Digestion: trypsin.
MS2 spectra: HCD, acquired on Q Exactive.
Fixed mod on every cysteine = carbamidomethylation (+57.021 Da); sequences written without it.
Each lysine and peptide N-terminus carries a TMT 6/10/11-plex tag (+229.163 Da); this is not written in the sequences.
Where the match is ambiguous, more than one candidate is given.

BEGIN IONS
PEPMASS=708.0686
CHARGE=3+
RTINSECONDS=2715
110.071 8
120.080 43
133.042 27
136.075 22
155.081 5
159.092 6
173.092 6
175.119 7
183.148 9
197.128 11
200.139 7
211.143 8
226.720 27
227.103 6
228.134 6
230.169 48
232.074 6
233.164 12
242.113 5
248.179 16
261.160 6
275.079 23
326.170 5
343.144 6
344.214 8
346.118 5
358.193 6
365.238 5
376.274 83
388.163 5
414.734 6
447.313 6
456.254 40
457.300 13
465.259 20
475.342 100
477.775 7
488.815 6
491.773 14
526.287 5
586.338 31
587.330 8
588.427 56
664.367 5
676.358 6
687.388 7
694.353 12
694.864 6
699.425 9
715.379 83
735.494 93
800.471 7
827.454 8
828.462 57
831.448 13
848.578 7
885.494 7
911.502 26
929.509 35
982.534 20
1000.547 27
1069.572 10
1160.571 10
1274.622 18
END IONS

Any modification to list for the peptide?
Modifications to report: none.

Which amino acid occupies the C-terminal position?
Lysine, symbol K.

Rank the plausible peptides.
1. NIEELTACNIFIVK (confidence 0.99)

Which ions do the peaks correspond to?
y2+ at 475.342 | y4+ at 735.494 | y1+ at 376.274 | b4+ at 715.379 | b5+ at 828.462 | y3+ at 588.427 | cleaved tag at 230.169 | immonium F at 120.080 | b6+ at 929.509 | b3+ at 586.338 | immonium C(cam) at 133.042 | b7+ at 1000.547 | b6-H2O+ at 911.502 | int(CN) at 275.079 | b7-H2O+ at 982.534 | b9+ at 1274.622 | b2+ at 457.300 | int(IF-CO) at 233.164 | b8+ at 1160.571 | b1+ at 344.214 | y5+ at 848.578 | a4+ at 687.388 | int(NI-CO) at 200.139 | a5+ at 800.471 | int(AC) at 232.074 | int(NI) at 228.134 | int(TA) at 173.092 | int(IF) at 261.160 | int(ACN) at 346.118 | int(CNI) at 388.163 | int(TA-H2O) at 155.081